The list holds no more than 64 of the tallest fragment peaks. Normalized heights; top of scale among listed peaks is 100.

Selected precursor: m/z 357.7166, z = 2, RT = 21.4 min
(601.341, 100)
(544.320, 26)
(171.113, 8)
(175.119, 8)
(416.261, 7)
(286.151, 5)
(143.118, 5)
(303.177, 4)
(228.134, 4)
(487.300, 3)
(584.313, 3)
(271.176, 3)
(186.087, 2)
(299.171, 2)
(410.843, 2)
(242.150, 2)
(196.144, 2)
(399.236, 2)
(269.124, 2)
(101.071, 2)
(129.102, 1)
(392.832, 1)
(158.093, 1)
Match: LGALGGAR [likely]
What each peak is: 143.12: a2; 158.09: y1-NH3; 171.11: b2; 175.12: y1; 186.09: int. GGA; 228.13: int. LGG; 242.15: b3; 286.15: y3-NH3; 299.17: int. GALG; 303.18: y3; 544.32: y6; 584.31: y7-NH3; 601.34: y7

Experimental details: Biological source: Homo sapiens. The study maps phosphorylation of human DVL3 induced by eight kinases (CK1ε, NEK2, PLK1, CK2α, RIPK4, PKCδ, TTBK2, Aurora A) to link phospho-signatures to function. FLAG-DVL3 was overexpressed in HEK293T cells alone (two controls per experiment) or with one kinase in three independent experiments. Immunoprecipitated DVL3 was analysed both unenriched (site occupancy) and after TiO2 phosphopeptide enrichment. Sample conditions: strain: HEK293T; material: cells, anti-FLAG immunoprecipitate (DVL3 gel band); genotype: FLAG-DVL3 overexpression; treatment: CK2α co-expression; extract: unenriched digest. Peptides were generated by digestion with trypsin. Acquisition details: instrument LTQ Orbitrap Elite, fragmentation HCD.